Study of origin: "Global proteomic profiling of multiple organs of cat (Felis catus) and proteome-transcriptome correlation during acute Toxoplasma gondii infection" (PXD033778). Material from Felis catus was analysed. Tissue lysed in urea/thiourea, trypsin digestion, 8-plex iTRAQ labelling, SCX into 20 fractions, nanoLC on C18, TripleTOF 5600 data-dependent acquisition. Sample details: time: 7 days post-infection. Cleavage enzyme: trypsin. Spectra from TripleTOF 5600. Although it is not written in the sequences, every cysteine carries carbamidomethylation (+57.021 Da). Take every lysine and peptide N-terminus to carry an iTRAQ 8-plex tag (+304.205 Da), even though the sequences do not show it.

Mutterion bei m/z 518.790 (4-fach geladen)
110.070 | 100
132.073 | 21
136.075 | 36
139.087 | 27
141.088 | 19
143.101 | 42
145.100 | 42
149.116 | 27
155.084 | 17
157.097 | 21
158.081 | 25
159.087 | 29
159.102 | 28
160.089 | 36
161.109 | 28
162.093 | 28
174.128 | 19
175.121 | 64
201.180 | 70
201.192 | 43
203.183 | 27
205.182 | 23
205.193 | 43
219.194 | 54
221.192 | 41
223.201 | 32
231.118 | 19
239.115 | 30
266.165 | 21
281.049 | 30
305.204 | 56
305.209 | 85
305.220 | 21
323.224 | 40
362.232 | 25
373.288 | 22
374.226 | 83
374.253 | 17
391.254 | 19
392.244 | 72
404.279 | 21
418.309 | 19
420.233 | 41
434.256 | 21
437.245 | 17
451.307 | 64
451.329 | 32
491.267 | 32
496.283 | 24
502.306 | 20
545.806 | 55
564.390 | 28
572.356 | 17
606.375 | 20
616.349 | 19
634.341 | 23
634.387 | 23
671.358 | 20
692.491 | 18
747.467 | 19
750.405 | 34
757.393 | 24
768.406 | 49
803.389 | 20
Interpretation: SLELISTAANHSNAAIR (90%)
Share of listed intensity explained: 18% | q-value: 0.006 | Organism: Felis catus
Assignments: 110.070 = Imm-H, 175.121 = y1, 392.244 = b1, 606.375 = a3, 616.349 = b3-H2O, 747.467 = b4, 750.405 = y7-H2O, 768.406 = y7